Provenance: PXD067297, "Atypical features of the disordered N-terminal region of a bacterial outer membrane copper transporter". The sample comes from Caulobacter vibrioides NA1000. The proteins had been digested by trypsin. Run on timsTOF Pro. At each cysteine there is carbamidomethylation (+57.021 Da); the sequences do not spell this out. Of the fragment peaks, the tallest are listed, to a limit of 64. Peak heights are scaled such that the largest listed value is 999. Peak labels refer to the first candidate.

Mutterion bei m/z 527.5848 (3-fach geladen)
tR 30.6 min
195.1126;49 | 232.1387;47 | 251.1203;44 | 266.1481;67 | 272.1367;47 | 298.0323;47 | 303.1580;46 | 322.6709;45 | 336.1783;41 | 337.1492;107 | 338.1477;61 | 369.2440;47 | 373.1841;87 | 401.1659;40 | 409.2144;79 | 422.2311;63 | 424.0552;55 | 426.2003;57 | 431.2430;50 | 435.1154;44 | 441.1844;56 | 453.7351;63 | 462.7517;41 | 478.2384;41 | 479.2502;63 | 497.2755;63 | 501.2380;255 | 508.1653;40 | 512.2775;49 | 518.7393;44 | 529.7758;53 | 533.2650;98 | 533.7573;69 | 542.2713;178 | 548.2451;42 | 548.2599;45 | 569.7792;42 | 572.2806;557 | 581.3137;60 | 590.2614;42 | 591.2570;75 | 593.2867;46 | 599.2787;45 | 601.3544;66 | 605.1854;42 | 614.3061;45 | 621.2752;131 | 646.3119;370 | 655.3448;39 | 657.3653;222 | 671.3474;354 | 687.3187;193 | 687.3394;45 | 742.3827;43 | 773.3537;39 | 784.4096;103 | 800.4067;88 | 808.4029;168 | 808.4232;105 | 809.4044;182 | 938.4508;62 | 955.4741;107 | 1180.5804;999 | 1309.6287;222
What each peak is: 409.21: y3; 572.28: y4; 671.35: y5; 336.18: y5^2+; 808.40: y6; 955.47: y7; 478.24: y7^2+; 542.27: y8^2+; 1180.58: y9; 1309.63: y10; 401.17: b4; 773.35: b7; 938.45: y7-NH3; 533.76: y8-NH3^2+; 646.31: y10-H2O^2+; 373.18: internal-PQF
First choice: DGVEPQFHVYAYR, confident
Modifications: none
Molecular formula: C73H101N19O21
Monoisotopic mass: 1579.7419 Da
Precursor mass error: -5.9 ppm
Share of listed intensity explained: 50%
Cleavages seen: 8 of 12
Protein match: Cobalt-zinc-cadmium resistance protein czcB (CCNA_02472, A0A0H3CAR0)
Organism: Caulobacter vibrioides
Observed mass: 1579.733 Da
Residues the ladder does not order: D1-V3, A11-R13